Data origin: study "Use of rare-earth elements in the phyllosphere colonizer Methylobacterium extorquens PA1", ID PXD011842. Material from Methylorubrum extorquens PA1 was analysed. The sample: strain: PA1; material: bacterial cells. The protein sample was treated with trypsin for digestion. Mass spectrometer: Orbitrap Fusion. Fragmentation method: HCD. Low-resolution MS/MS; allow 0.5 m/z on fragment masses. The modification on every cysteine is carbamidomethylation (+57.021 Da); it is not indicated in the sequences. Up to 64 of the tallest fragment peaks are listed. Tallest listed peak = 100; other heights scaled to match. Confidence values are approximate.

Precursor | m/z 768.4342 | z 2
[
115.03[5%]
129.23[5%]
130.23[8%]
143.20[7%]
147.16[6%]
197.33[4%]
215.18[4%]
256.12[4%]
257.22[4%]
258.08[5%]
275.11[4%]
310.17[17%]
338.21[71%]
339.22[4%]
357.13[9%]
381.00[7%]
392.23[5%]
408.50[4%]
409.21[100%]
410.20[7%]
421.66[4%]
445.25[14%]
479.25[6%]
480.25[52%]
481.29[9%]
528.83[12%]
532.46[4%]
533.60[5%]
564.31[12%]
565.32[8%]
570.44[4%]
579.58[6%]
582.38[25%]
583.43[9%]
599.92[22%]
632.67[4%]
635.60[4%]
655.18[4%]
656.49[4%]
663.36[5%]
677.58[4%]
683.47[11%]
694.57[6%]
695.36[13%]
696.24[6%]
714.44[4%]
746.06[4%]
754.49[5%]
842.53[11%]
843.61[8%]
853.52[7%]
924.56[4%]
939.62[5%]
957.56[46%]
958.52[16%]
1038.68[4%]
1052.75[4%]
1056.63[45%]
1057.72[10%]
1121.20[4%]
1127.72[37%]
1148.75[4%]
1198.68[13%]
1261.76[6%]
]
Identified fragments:
  147.16 y1
  275.11 y2
  445.25 y4
  582.38 y5
  695.36 y6
  842.53 y7
  957.56 y8
  479.25 y8++
  1056.63 y9
  528.83 y9++
  1127.72 y10
  1198.68 y11
  599.92 y11++
  656.49 y12++
  338.21 b3
  409.21 b4
  480.25 b5
  1148.75 b11
  1261.76 b12
  257.22 y2-H2O
  258.08 y2-NH3
  939.62 y8-H2O
  1038.68 y9-H2O
  392.23 b4-NH3
  310.17 a3
  564.31 y5-H2O or y10++
  410.20 b4 iso1
  481.29 b5 iso1
  583.43 y5 iso1
  696.24 y6 iso1
  843.61 y7 iso1
  958.52 y8 iso1
  1057.72 y9 iso1
Best match: [Gln->pyro-Glu]-QLIAAVDFLHGIQK
Certainty: 99%
PTMs: cyclisation to pyroglutamate on the N-terminus | Chemical formula: C72H114N18O19 | Theoretical neutral mass: 1534.8508 Da | Protein match: Peptidase S41 (BK022_26465, A0A1S1NZK6) | Organism: Methylorubrum extorquens | Neutral mass: 1534.854 Da